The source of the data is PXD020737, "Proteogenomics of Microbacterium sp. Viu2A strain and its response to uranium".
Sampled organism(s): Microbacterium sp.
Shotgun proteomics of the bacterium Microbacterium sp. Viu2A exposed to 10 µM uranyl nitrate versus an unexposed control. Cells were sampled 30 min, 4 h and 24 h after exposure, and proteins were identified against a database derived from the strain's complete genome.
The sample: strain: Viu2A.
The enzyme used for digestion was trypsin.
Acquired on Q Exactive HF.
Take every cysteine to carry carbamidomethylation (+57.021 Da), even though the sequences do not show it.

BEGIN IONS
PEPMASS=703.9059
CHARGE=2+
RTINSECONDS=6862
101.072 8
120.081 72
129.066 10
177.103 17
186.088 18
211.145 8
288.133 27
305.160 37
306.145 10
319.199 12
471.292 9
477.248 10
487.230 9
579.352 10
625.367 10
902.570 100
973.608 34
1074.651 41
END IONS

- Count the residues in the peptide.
  It has 14 residues.

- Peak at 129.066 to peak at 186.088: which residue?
  The step is 57.022; glycine (G) has residue mass 57.021 and matches it.

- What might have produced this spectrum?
  GAGFTAPILFLTAK (confidence 0.99)

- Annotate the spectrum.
  y_3+ at 319.199, y_5+ at 579.352, y_8+ at 902.570, y_9+ at 973.608, y_10+ at 1074.651, b_2+ at 129.066, b_3+ at 186.088, b_6-H2O+ at 487.230, a_2+ at 101.072, internal-PI at 211.145, internal-GFT-H2O at 288.133, internal-GFT at 306.145, immonium F at 120.081